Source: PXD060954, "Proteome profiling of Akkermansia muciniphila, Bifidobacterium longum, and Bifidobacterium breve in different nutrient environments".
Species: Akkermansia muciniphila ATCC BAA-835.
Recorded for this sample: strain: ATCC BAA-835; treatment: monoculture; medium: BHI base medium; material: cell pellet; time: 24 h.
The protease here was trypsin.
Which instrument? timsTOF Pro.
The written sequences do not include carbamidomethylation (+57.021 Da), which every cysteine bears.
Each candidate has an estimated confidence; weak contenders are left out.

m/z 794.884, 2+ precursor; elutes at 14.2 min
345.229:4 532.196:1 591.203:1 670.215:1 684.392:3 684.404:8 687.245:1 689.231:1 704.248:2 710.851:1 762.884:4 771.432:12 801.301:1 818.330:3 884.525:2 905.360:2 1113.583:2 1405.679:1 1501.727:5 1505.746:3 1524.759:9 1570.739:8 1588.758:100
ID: SPGSM(ox)DNISPEIVAR 0.99
Mods: oxidation on M5 | Chemical formula: C65H109N19O25S | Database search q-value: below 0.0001 | Source protein: Uridylate kinase (pyrH, B2UKM0) | Residues: 23-37 | Taxon: Akkermansia muciniphila | Measured neutral mass: 1587.753 Da
Fragment assignments: 345.229: y3 | 591.203: b6 | 684.404: y6 | 687.245: b7-H2O | 762.884: precursor-CH4SO(2+) | 771.432: y7 | 801.301: b8-NH3 | 818.330: b8 | 884.525: y8 | 905.360: b9 | 1113.583: y10 | 1501.727: y14 | 1588.758: precursor